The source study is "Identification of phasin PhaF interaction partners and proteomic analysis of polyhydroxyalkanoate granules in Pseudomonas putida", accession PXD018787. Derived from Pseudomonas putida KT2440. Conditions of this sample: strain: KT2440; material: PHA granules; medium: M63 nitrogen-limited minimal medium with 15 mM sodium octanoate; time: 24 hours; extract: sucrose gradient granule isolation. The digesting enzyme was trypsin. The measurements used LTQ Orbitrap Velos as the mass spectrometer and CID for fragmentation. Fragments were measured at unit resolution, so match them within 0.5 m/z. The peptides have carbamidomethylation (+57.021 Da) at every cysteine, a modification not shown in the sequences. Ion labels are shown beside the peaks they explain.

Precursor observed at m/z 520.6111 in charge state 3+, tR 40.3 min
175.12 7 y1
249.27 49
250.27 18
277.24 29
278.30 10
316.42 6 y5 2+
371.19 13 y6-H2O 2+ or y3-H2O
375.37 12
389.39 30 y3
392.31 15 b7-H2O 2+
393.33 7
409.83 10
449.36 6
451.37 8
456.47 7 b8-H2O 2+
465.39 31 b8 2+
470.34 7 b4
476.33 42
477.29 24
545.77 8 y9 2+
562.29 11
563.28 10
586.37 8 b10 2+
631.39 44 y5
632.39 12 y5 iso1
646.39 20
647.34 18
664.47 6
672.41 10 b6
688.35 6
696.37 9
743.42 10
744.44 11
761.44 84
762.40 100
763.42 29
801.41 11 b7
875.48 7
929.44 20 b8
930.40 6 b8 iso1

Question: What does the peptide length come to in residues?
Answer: It has 13 residues.

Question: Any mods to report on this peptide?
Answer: No modification to report.

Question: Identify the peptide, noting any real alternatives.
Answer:
1. IKDLSDEQIETLR, probability 99%

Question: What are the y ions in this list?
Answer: y1, y3, y5 and y9.

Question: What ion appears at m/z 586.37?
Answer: The peak at m/z 586.37 comes from b10 2+, that is, the first 10 residues (IKDLSDEQIE), charge 2+.

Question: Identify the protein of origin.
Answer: Small ribosomal subunit protein uS13 (rpsM, Q88QL3), residues 45 to 57.

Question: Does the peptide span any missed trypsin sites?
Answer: 1, after K2.